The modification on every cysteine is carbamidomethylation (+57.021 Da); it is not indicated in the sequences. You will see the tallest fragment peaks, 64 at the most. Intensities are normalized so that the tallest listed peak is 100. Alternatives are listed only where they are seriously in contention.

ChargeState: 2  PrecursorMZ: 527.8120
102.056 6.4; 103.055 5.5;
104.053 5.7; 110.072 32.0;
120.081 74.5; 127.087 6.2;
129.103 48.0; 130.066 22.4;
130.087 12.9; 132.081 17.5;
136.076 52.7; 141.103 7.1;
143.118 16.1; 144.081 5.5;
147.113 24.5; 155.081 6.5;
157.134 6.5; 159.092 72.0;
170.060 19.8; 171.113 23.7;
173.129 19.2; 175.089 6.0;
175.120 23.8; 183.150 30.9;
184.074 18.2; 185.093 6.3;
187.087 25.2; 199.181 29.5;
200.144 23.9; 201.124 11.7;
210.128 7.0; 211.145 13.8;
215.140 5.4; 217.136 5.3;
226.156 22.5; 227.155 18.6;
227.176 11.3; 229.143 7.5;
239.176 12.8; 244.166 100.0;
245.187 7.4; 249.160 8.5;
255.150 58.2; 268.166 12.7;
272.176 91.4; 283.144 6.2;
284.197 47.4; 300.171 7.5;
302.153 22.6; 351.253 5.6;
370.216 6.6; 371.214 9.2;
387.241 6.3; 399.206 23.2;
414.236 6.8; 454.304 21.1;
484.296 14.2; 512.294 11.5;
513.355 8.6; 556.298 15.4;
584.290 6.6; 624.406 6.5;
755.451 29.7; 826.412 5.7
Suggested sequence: WIMGLPIPK [99%]
PTMs: none
Precursor error: +4.7 ppm
From protein: Cytochrome c oxidase assembly protein COX20, mitochondrial (NCU04549, Q7RWE2)
Residues the ladder does not order: W1-I2, P6-I7
Assigned peaks:
102.056 6.4 unassigned; 103.055 5.5 unassigned;
104.053 5.7 immonium M; 110.072 32.0 unassigned;
120.081 74.5 unassigned; 127.087 6.2 unassigned;
129.103 48.0 y1-H2O; 130.066 22.4 unassigned;
130.087 12.9 y1-NH3; 132.081 17.5 unassigned;
136.076 52.7 unassigned; 141.103 7.1 unassigned;
143.118 16.1 unassigned; 144.081 5.5 unassigned;
147.113 24.5 y1; 155.081 6.5 unassigned;
157.134 6.5 unassigned; 159.092 72.0 immonium W;
170.060 19.8 unassigned; 171.113 23.7 unassigned;
173.129 19.2 unassigned; 175.089 6.0 unassigned;
175.120 23.8 unassigned; 183.150 30.9 unassigned;
184.074 18.2 unassigned; 185.093 6.3 unassigned;
187.087 25.2 unassigned; 199.181 29.5 unassigned;
200.144 23.9 unassigned; 201.124 11.7 unassigned;
210.128 7.0 unassigned; 211.145 13.8 unassigned;
215.140 5.4 unassigned; 217.136 5.3 unassigned;
226.156 22.5 y2-H2O; 227.155 18.6 unassigned;
227.176 11.3 unassigned; 229.143 7.5 unassigned;
239.176 12.8 unassigned; 244.166 100.0 y2;
245.187 7.4 unassigned; 249.160 8.5 unassigned;
255.150 58.2 unassigned; 268.166 12.7 internal GLP;
272.176 91.4 a2; 283.144 6.2 unassigned;
284.197 47.4 y5++; 300.171 7.5 b2;
302.153 22.6 internal IMG; 351.253 5.6 unassigned;
370.216 6.6 unassigned; 371.214 9.2 unassigned;
387.241 6.3 unassigned; 399.206 23.2 internal MGLP;
414.236 6.8 unassigned; 454.304 21.1 y4;
484.296 14.2 unassigned; 512.294 11.5 unassigned;
513.355 8.6 unassigned; 556.298 15.4 unassigned;
584.290 6.6 unassigned; 624.406 6.5 y6;
755.451 29.7 y7; 826.412 5.7 unassigned

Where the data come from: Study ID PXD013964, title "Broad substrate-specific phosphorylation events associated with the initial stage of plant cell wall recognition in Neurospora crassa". Organism: Neurospora crassa. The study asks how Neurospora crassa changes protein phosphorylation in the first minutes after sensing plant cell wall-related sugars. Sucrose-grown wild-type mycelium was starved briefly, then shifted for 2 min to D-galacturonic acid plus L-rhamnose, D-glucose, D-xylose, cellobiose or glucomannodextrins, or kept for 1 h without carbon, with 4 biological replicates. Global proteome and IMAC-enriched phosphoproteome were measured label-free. Recorded for this sample: strain: FGSC 2489; genotype: wild type; medium: Vogel's salts, pre-grown on 2% sucrose; treatment: cellobiose; dose: 0.5%; time: 2 minute. Protein digestion was performed with trypsin. Instrument for these spectra: Q Exactive.